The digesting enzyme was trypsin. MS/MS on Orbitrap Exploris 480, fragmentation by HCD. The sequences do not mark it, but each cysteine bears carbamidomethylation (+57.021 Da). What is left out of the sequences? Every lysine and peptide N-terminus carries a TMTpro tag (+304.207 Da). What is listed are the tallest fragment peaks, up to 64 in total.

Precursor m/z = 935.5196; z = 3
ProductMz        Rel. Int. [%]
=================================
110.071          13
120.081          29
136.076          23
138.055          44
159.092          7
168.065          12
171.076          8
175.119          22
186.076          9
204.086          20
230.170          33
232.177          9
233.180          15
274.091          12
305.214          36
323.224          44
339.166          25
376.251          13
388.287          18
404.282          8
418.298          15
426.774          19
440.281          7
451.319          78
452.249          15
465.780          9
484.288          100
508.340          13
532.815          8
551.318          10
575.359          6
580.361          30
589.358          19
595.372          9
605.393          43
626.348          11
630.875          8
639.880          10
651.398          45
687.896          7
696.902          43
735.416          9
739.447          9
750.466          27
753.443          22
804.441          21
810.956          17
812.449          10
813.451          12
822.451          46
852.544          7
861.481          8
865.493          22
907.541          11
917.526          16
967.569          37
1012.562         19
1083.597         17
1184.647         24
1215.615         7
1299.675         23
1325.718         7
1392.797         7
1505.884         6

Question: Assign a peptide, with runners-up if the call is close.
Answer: KDDPLTNLN(+0.98)TAFDVAEK (99%)

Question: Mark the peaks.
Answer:
120.081 immonium F
305.214 intact tag
426.774 b2(2+)
451.319 y1
484.288 b3(2+)
532.815 b4(2+)
580.361 y2
589.358 b5(2+)
630.875 b6-H2O(2+)
639.880 b6(2+)
651.398 y3
687.896 b7-H2O(2+)
696.902 b7(2+)
750.466 y4
753.443 b8(2+)
810.956 b9(2+)
852.544 b2
861.481 b10(2+)
865.493 y5
967.569 b3
1012.562 y6
1083.597 y7
1184.647 y8
1299.675 y9
1392.797 b7
1505.884 b8

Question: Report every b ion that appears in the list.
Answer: b2, b3, b4, b5, b6, b7, b8, b9 and b10.

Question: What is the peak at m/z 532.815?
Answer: It is b4(2+) at m/z 532.815: the first 4 residues (KDDP), charge 2+.

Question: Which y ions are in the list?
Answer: y1, y2, y3, y4, y5, y6, y7, y8 and y9.

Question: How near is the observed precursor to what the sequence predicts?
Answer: From the calculated m/z, 935.5215, an error of -2.0 ppm follows.